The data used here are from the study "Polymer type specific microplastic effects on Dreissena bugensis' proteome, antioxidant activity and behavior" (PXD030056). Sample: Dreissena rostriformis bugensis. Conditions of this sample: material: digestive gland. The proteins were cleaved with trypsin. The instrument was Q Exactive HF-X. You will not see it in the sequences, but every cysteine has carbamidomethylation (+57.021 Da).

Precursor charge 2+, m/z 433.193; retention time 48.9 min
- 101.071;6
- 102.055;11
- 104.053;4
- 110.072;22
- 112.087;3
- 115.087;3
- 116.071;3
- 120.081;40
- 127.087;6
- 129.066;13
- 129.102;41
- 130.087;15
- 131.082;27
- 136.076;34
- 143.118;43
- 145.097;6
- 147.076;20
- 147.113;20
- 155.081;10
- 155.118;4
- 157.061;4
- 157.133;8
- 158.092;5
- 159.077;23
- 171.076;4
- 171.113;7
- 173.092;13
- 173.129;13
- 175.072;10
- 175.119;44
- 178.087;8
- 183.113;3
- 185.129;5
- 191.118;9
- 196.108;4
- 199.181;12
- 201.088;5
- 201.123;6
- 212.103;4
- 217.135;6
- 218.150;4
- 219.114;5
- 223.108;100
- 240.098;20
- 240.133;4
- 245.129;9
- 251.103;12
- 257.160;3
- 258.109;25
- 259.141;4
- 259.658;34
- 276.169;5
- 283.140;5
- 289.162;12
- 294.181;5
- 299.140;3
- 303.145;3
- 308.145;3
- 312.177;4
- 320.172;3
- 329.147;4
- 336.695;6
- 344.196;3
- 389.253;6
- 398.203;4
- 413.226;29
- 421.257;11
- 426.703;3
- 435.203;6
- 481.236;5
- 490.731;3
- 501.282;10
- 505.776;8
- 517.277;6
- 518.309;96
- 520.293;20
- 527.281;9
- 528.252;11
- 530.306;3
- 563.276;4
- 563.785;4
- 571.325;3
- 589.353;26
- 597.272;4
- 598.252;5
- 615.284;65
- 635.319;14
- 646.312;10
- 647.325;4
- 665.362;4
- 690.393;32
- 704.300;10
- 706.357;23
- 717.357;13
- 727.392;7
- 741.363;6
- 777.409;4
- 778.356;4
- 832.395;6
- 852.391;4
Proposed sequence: SYSDTHR
Assignment confidence: 0.99
Monoisotopic mass: 864.3726 Da; Intensity explained: 27%; Cleavages seen: 5 of 6; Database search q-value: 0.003; Neutral mass: 864.371 Da; Order taken from the database: S1-Y2
Peaks accounted for:
imm. H 110.07
imm. R-NH3 112.09
imm. Y 136.08
y1-NH3 158.09
y1 175.12
a2 223.11
b2 251.10
y5-H2O++ 299.14
y5++ 308.15
y2 312.18
y3 413.23
y4 528.25
y5-H2O 597.27
y5-NH3 598.25
y5 615.28